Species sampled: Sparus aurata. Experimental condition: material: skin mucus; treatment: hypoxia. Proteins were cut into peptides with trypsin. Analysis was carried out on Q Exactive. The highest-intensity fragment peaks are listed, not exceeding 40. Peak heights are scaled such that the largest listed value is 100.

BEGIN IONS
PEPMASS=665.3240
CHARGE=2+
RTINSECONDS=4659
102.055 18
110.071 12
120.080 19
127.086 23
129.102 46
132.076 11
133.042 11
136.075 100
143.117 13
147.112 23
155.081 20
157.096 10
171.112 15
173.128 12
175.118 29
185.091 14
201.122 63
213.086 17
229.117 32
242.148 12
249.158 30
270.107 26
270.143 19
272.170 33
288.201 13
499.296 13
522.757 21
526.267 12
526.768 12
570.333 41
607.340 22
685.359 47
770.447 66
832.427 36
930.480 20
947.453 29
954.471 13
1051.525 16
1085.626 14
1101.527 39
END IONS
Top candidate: VEGPDFDANLPR
P(correct): 99%
Modified residues: none
Chemical formula: C58H88N16O20
Mass error: -2.0 ppm
Share of listed intensity explained: 44%
Measured neutral mass: 1328.633 Da
Stretches of unproven order: V1-E2, N9-L10
Peak annotations: E immonium = 102.055, F immonium = 120.080, y1 = 175.118, a2 = 201.122, b2 = 229.117, GPD internal = 270.107, y2 = 272.170, y4 = 499.296, y9++ = 522.757, y5 = 570.333, y6 = 685.359, y7 = 832.427, y8 = 947.453, y10 = 1101.527